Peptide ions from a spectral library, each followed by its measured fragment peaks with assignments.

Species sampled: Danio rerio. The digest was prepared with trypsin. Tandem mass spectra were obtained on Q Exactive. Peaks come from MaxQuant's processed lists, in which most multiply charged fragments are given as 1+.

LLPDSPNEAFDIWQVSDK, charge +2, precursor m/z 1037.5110
120.081 14 imm(F)
129.102 13 y(1)-H2O
130.086 7 y(1)-NH3
136.076 17
147.113 18 y(1)
159.092 11 imm(W)
185.092 14 internal-SP
199.180 31 a(2)
212.103 10 internal-PN
213.087 47 internal-PD
227.176 13 b(2)
262.139 13 y(2)
282.108 10 internal-PDS-H2O
300.119 66 internal-PDS
315.145 9 internal-WQ
341.146 13 internal-PNE
349.171 54 y(3)
412.182 9 internal-PNEA
413.207 9
448.239 26 y(4)
559.265 7
576.297 21 y(5)
640.257 13 internal-PDSPNE
674.276 9 internal-PNEAFD
711.294 10
762.377 38 y(6)
818.389 8 y(14)^2
875.461 21 y(7)
933.464 15
973.389 15
990.488 28 y(8)
1086.465 8
1137.553 41 y(9)
1208.593 31 y(10)
1337.631 9 y(11)
1451.656 9
1548.730 79 y(13)
1618.736 8 y(14)-NH3
1636.757 11
1847.841 100 y(16)
Assignment confidence: secure, 99%

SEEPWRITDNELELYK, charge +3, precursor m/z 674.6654
102.055 11 imm(E)
110.072 5
120.081 7
126.055 9
129.102 12 y(1)-H2O
130.065 4
130.086 11 y(1)-NH3
136.076 21 imm(Y)
144.065 3
147.113 23 y(1)
154.050 10
159.092 6 imm(W)
171.076 14
189.087 62 a(2)
199.072 4 b(2)-H2O
215.138 4 internal-IT
217.082 58 b(2)
230.077 3 internal-DN
243.134 5 internal-EL
310.176 18 y(2)
342.062 10
343.233 4
346.124 8 b(3)
423.261 10 y(3)
552.302 7 y(4)
665.384 7 y(5)
769.398 7 internal-PWRITD
908.477 4 y(7)
1012.474 5
1012.486 8
1125.563 7
1254.609 21
1367.693 5
1579.809 8 y(12)
1658.854 5 y(13)-H2O
1676.861 100 y(13)
1787.901 10 y(14)-H2O
1789.883 4
1805.901 31 y(14)
2021.042 4
Assignment confidence: secure, 99%

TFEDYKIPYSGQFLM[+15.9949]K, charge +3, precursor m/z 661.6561
101.071 8 imm(Q)
102.055 5 imm(E)
120.081 31 imm(F)
129.102 47 y(1)-H2O
130.086 5 y(1)-NH3
136.076 27 imm(Y)
147.113 11 y(1)
159.076 4
173.128 4
176.107 5
177.102 4
201.123 5
203.120 6
221.128 100 a(2)
233.129 6 internal-PY-CO
245.076 5 internal-ED
246.127 4
249.123 21 b(2)
261.124 5 internal-PY
273.121 3 internal-SGQ
292.166 13 internal-YK
294.147 6 y(2)
405.249 6 internal-YKI
461.247 4
520.278 6 internal-DYKI
554.298 5 y(4)
631.306 11
649.317 15
739.378 4 y(6)
762.417 8 y(7)-CH4SO
793.385 4
826.410 13 y(7)
897.433 6 b(7)
989.474 5 y(8)
1022.529 32 y(9)-CH4SO
1048.555 4
1086.526 54 y(9)
1135.607 4 y(10)-CH4SO
1199.613 3 y(10)
1782.955 10
Assignment confidence: secure, 99%

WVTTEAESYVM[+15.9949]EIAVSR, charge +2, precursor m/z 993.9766
101.071 25
102.055 43 imm(E)
110.072 34
120.081 100
129.102 80
130.086 34
136.076 97 imm(Y)
147.112 61
159.092 67 imm(W)
175.119 35 y(1)
183.149 26
185.092 36
187.108 24
197.128 28
201.087 28
201.123 41
211.144 27
217.081 41
241.133 30
245.076 48
258.161 82 a(2)
262.150 28 y(2)
286.154 33 b(2)
310.174 48
405.177 31
432.259 43 y(4)
496.277 35
813.442 22
814.451 23
920.481 39 y(8)
1044.534 55
1106.573 25 y(10)-CH4SO
1170.571 69 y(10)
1173.574 57
1235.603 27
1299.612 25 y(11)
1306.642 23
1370.650 47 y(12)
1383.731 55
1384.706 53
Assignment confidence: secure, 99%